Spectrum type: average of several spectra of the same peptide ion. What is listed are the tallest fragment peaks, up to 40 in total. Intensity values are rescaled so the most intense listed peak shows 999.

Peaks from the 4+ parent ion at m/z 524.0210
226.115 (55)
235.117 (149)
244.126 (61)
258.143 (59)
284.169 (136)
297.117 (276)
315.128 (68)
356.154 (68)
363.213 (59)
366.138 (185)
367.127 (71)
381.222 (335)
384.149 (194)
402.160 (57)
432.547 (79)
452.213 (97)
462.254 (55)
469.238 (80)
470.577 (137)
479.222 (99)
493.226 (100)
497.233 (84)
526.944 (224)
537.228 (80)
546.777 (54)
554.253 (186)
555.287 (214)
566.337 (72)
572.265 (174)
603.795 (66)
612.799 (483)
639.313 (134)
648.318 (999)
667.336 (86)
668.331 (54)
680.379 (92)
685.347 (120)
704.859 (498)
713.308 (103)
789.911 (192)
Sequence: EGQSIGIIADGEDKNGKPHK [0.99]
Calculated mass: 2092.0549 Da | Intensity explained: 83% | Stretches of unproven order: E1-Q3, G11-E12, D13-K14, G16-K17, H19-K20
Fragment ions: 235.12 internal PH, 244.13 internal DK, 258.14 internal SIG, 284.17 y2, 297.12 b3-H2O, 315.13 b3, 363.21 y3-H2O, 381.22 y3, 384.15 b4-H2O, 402.16 b4, 432.55 y12 3+, 462.25 y8 2+, 497.23 b5-H2O, 526.94 y15 3+, 546.78 y10-NH3 2+, 554.25 b6-H2O, 555.29 y10 2+, 566.34 y5, 572.27 b6, 603.80 y11-H2O 2+, 612.80 y11 2+, 639.31 y12-H2O 2+, 648.32 y12 2+, 667.34 b7-H2O, 668.33 b7-H2O isotope, 680.38 y6, 685.35 b7, 704.86 y13 2+, 789.91 y15 2+

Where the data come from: This one is from Zea mays. The data were collected using CID fragmentation.